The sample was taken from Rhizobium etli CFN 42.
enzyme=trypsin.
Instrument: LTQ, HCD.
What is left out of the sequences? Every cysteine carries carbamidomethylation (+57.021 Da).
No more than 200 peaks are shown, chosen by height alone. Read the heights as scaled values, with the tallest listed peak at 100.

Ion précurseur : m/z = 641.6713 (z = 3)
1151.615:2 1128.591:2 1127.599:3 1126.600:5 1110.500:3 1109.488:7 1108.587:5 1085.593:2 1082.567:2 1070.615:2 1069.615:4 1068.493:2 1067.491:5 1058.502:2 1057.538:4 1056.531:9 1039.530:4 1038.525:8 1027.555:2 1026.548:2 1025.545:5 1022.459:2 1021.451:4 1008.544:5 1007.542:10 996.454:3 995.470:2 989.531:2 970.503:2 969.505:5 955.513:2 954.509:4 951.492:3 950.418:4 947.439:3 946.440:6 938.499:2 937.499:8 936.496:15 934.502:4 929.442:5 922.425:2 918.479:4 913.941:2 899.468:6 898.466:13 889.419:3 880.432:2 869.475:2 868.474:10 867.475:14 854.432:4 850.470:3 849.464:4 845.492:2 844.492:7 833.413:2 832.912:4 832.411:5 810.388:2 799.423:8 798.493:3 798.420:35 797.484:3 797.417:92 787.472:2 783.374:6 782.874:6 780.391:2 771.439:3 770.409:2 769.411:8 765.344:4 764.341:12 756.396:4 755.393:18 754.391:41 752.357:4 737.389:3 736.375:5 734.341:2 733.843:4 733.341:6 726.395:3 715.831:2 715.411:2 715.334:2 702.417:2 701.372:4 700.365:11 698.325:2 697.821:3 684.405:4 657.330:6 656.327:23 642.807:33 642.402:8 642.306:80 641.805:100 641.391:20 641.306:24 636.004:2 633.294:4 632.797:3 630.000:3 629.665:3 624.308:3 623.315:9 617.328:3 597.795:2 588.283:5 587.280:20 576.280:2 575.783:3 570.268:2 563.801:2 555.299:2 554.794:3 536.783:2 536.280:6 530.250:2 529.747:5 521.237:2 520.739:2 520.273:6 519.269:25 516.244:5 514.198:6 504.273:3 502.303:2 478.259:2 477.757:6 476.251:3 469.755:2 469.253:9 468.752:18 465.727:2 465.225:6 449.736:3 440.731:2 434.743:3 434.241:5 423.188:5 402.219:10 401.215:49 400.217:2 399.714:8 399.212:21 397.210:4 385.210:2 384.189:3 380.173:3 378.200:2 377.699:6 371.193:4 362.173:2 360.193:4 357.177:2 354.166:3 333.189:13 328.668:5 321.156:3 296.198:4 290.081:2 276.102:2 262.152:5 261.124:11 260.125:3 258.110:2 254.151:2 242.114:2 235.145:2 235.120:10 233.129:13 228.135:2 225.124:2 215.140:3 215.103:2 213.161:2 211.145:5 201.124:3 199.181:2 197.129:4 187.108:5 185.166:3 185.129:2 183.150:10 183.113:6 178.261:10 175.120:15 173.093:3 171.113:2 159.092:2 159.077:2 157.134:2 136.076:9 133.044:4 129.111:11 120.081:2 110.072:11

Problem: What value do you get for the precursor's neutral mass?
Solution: The m/z less the proton mass (1.00728), all multiplied by 3, is 1921.992 Da.

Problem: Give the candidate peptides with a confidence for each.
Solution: HPYTAALLSATPIADPER
How sure: 99%

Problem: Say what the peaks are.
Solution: immonium H = 110.072, immonium Y = 136.076, int(AL-CO) = 157.134, int(SA) = 159.077, int(TA) = 173.093, y1 = 175.120, int(LS-H2O) = 183.113, int(PI-CO) = 183.150, int(AL) = 185.129, int(LS) = 201.124, int(PI) = 211.145, int(PY-CO) = 233.129, b2 = 235.120, int(SAT-H2O) = 242.114, int(SAT) = 260.125, int(PY) = 261.124, b6++ = 321.156, int(SATP) = 357.177, int(PYT) = 362.173, b7++ = 377.699, b7++ 13C = 378.200, b3-H2O = 380.173, y3-NH3 = 384.189, int(PIAD) = 397.210, y7++ = 399.212, y7++ 13C = 399.714, y7++ 13C2 = 400.217, y3 = 401.215, y3 13C = 402.219, b8++ = 434.241, b8++ 13C = 434.743, y8-H2O++ = 440.731, y8++ = 449.736, b9-H2O++ = 468.752, b9-H2O++ 13C = 469.253, b9-H2O++ 13C2 = 469.755, y9-H2O++ = 476.251, b9++ = 477.757, b9++ 13C = 478.259, b10-H2O++ = 504.273, y4 = 516.244, b11-H2O++ = 554.794, b11-H2O++ 13C = 555.299, b11++ = 563.801, b5 = 570.268, y5 = 587.280, y5 13C = 588.283, int(PYTAAL) = 617.328, y6 = 700.365, y6 13C = 701.372, a7 = 726.395, b7-H2O = 736.375, b7 = 754.391, b7 13C = 755.393, b7 13C2 = 756.396, y7-NH3 = 780.391, y7 = 797.417, y7 13C = 798.420, y7 13C2 = 799.423, b8-H2O = 849.464, b8-H2O 13C = 850.470, b8 = 867.475, b8 13C = 868.474, b8 13C2 = 869.475, y8 = 898.466, y8 13C = 899.468, b9-H2O = 936.496, b9-H2O 13C = 937.499, b9-H2O 13C2 = 938.499, y9-H2O = 951.492, b9 = 954.509, b9 13C = 955.513, y9 = 969.505, y9 13C = 970.503, b10-H2O = 1007.542, b10-H2O 13C = 1008.544, b10 = 1025.545, b10 13C = 1026.548, b10 13C2 = 1027.555, y10-H2O = 1038.525, y10-H2O 13C = 1039.530, y10 = 1056.531, y10 13C = 1057.538, b11-H2O = 1108.587, b11 = 1126.600, b11 13C = 1127.599, y11-H2O = 1151.615

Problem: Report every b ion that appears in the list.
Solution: b2, b5, b6, b7, b8, b9, b10 and b11.

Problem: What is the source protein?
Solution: Dipeptide ABC transporter, ATP-binding protein (dppFch1, Q2KC82), residues 244 to 261.

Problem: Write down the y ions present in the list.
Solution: y1, y3, y4, y5, y6, y7, y8, y9 and y10.